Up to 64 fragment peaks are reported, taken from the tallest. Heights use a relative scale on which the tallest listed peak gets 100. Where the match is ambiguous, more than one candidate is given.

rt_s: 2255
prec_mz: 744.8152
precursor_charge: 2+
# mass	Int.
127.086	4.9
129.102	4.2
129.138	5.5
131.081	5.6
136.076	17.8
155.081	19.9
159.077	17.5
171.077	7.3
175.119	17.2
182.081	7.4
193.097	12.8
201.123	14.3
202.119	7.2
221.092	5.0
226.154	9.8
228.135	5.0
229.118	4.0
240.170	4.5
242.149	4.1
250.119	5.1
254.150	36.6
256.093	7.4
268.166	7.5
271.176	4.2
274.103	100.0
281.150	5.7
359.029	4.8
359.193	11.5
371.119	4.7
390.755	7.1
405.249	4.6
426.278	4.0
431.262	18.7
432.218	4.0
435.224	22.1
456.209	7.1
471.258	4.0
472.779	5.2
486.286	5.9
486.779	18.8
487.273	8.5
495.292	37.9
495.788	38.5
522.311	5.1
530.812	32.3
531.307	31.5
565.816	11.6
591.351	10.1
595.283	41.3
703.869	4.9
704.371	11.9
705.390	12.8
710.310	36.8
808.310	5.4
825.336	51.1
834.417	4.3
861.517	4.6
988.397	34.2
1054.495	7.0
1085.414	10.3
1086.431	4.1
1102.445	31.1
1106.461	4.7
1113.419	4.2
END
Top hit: TGDINYN[Deamidated]DYQER
Probability correct: 99%
Formula: C62H89N17O26
Explained intensity: 44%
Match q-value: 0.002
Protein match: Zn-dependent peptidase (GCM10007049_28900, A0A918UUJ1)
Protein positions: 614-625
Neutral mass: 1487.616 Da
Order not fixed by the main ion series: T1-G2, Q10-E11
Annotation: a(2) (131.081) | imm. Y (136.076) | b(2) (159.077) | y(1) (175.119) | int DI-CO (201.123) | int IN (228.135) | int DI (229.118) | b(3)-H2O (256.093) | b(3) (274.103) | y(3) (432.218) | y(4) (595.283) | y(5) (710.310) | y(6)-NH3 (808.310) | y(6) (825.336) | y(7) (988.397) | y(8)-NH3 (1085.414) | y(8) (1102.445)

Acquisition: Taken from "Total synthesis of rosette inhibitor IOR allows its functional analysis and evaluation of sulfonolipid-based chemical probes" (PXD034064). Digestion: trypsin.